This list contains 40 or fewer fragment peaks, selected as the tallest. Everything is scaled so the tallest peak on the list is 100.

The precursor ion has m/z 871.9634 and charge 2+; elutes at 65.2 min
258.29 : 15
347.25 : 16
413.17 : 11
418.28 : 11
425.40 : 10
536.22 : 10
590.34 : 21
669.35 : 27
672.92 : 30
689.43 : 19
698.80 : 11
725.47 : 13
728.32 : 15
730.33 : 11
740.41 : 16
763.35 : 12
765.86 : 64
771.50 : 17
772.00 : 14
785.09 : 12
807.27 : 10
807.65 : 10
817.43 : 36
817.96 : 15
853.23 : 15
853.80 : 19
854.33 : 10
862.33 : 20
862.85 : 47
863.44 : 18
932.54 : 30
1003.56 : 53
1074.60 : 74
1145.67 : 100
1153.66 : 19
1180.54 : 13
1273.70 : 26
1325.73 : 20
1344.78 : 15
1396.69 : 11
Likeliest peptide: IVADAQAAADKVTAAAEK
Match probability: 99%
Close rivals: -
Chemical formula: C74H127N21O27; Calculated monoisotopic mass: 1741.9210 Da; Error: -5.0 ppm; Share of listed intensity explained: 70%; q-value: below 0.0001; Species: Prymnesium parvum; Neutral mass: 1741.912 Da; Residues whose order the peaks leave open: I1-V2, T13-A14, A16-K18
Explained peaks:
347.25,y3
418.28,y4
590.34,y6
689.43,y7
817.43,y8
932.54,y9
1003.56,y10
1074.60,y11
1145.67,y12
1273.70,y13
1344.78,y14
672.92,y14^2
730.33,y15^2
765.86,y16^2
669.35,b7
740.41,b8
1153.66,b12
1325.73,b14
1396.69,b15
862.85,parent-H2O^2

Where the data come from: This sample is of Prymnesium parvum origin. Peptides were produced with trypsin as the protease. Fragmentation: CID; instrument: Orbitrap Fusion. MS2 resolution: low (0.5 m/z tolerance).